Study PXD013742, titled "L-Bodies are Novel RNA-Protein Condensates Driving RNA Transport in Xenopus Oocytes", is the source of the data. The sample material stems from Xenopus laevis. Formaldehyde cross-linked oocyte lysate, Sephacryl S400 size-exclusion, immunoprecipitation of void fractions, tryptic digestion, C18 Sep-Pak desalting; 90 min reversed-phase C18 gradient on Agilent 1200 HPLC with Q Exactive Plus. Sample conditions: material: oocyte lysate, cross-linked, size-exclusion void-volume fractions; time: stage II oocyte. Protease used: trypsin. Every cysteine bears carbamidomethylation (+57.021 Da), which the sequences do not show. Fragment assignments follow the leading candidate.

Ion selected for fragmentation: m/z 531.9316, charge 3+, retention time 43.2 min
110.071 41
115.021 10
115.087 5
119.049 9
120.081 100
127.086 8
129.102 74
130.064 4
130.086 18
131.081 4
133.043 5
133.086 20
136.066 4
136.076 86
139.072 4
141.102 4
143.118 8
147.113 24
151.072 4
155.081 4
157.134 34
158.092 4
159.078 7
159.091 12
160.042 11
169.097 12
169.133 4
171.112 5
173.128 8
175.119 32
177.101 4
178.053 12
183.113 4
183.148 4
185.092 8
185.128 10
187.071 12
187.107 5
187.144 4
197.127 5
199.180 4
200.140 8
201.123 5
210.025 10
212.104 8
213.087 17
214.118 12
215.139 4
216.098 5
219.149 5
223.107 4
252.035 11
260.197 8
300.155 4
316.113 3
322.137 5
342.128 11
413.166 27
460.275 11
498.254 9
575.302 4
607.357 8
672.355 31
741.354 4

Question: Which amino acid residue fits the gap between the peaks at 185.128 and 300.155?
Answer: They sit 115.027 apart, and that matches aspartate (D) (residue mass 115.027).

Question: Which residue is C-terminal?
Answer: K = lysine.

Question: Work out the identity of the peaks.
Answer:
147.113  y1 +K
260.197  y2 +I
460.275  y4 +EA
575.302  y5 +D
672.355  y6 +P
185.128  b2 +AI
300.155  b3 +D
129.102  y1-18
130.086  y1-17
157.134  a2
316.113  internal DEA
322.137  internal SYA
342.128  internal PDE
413.166  internal PDEA
136.076  immonium Y

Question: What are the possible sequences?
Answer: AIDAVSYAMPDEAIK
Estimated probability: 99%